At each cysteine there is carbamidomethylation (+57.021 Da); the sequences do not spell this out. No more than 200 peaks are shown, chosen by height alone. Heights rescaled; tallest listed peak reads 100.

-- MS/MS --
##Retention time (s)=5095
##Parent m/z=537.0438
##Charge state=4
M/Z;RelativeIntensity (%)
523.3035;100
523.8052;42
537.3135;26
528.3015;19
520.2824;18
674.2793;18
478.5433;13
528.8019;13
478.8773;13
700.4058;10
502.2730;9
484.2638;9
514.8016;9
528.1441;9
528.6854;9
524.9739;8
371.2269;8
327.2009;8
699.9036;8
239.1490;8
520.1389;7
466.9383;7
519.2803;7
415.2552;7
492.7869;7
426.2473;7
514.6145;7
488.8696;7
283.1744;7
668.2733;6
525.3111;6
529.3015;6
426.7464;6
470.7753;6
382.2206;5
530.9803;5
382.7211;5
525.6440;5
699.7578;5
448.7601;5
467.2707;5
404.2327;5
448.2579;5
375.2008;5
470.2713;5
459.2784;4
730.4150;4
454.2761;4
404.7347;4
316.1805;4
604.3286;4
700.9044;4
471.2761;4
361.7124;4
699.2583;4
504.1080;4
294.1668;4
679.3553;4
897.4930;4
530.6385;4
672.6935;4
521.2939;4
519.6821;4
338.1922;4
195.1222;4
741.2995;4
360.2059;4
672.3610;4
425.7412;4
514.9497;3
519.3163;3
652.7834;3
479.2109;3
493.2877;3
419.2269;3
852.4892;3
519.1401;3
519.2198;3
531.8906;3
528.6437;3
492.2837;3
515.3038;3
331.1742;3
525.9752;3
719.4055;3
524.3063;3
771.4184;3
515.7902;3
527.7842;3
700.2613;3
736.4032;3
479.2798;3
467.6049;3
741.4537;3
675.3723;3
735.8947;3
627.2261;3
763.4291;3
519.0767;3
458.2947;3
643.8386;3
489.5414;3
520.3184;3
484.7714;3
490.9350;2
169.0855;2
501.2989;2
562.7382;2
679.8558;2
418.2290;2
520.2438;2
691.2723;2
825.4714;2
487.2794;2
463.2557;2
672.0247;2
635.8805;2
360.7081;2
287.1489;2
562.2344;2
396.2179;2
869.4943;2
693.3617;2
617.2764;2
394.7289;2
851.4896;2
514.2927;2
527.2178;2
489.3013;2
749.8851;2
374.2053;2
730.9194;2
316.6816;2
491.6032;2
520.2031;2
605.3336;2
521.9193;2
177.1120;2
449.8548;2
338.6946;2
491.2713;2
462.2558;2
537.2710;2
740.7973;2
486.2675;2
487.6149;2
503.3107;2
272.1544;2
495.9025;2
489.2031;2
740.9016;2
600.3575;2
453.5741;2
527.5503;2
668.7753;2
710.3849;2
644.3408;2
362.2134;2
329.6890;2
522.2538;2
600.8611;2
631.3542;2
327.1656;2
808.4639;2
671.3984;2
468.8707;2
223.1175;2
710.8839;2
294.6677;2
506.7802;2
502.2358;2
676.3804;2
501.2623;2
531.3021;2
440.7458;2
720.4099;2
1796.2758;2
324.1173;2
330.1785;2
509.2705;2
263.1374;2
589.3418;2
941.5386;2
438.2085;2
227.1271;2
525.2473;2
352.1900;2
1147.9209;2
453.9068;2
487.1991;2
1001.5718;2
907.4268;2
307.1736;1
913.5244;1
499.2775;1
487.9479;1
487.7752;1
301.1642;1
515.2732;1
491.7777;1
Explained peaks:
| m/z | ion |
|---|---|
| 338.19 | y7 2+ |
| 338.69 | y7 2+ 13C |
| 394.73 | y8 2+ |
| 415.26 | y4-NH3 |
| 438.21 | b9 2+ |
| 489.30 | y5 |
| 490.94 | b15 3+ |
| 491.27 | b15 3+ 13C |
| 491.60 | b15 3+ 13C2 |
| 514.61 | b16 3+ |
| 514.95 | b16 3+ 13C |
| 600.36 | y12 2+ |
| 600.86 | y12 2+ 13C |
| 604.33 | y6 |
| 605.33 | y6 13C |
| 635.88 | y13 2+ |
| 643.84 | b13 2+ |
| 644.34 | b13 2+ 13C |
| 671.40 | y14 2+ |
| 672.02 | b21 3+ |
| 672.36 | b21 3+ 13C |
| 672.69 | b21 3+ 13C2 |
| 675.37 | y7 |
| 676.38 | y7 13C |
| 679.36 | b14 2+ |
| 679.86 | b14 2+ 13C |
| 735.89 | b15 2+ |
| 736.40 | b15 2+ 13C |
| 771.42 | b16 2+ |
Suggested sequence: GKDTSSLDAAIRAALADGKATL (confidence 50%) or something else (confidence 50%)

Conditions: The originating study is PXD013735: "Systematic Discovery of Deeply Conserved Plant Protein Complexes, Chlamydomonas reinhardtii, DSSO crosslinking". Sample source (organism): Chlamydomonas reinhardtii. Proteins were subjected to digestion with chymotrypsin. Precursors were fragmented using CID; instrument: Orbitrap Fusion Lumos.